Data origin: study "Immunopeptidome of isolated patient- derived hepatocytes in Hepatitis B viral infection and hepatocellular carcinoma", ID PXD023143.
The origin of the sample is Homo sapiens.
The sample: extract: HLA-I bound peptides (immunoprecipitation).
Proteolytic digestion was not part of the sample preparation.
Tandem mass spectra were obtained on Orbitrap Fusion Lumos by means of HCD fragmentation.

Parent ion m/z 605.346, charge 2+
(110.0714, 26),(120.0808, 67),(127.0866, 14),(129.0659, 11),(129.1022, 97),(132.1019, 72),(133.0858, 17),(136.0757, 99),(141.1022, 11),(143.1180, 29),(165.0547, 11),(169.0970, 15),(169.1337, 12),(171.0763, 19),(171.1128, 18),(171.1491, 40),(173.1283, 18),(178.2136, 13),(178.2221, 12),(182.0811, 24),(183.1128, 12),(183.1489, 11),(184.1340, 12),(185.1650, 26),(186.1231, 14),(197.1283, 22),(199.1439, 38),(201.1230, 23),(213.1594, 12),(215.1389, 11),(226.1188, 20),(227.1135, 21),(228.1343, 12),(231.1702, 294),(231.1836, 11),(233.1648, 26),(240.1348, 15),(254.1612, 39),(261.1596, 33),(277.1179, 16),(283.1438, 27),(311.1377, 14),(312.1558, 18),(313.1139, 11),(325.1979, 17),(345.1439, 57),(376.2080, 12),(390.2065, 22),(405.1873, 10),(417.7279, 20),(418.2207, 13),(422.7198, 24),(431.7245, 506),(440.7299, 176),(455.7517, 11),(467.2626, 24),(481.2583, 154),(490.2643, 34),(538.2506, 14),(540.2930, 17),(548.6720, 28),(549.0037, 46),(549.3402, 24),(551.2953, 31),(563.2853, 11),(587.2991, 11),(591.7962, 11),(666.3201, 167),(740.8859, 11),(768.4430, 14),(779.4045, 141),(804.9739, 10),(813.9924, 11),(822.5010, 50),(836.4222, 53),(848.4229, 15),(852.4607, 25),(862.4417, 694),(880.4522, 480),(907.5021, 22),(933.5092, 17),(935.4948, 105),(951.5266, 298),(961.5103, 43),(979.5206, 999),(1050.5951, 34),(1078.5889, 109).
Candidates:
* RPAPEDLTVVL (confidence 99%)
Mods: none
Chemical formula: C54H92N14O17
Calculated mass: 1208.6765 Da
Bond coverage: 8 of 10
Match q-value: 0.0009
Protein match: Coagulation factor XII (F12, P00748)
Protein positions: 417-427
Measured neutral mass: 1208.677 Da
Stretches of unproven order: R1-P2, P4-E5
Identified fragments:
  132.1019 y1
  141.1022 int. PA-CO
  169.0970 int. PA
  171.1491 int. VV-CO
  173.1283 int. TV-CO
  183.1128 int. TV-H2O
  197.1283 int. LT-H2O
  199.1439 int. VV
  201.1230 int. TV
  213.1594 y2-H2O
  215.1389 int. LT
  231.1702 y2
  254.1612 b2
  325.1979 b3
  390.2065 b7++
  431.7245 b8-H2O++
  440.7299 b8++
  481.2583 b9-H2O++
  490.2643 b9++
  551.2953 b5
  666.3201 b6
  779.4045 b7
  852.4607 a8
  862.4417 b8-H2O
  880.4522 b8
  951.5266 a9
  961.5103 b9-H2O
  979.5206 b9
  1050.5951 a10
  1078.5889 b10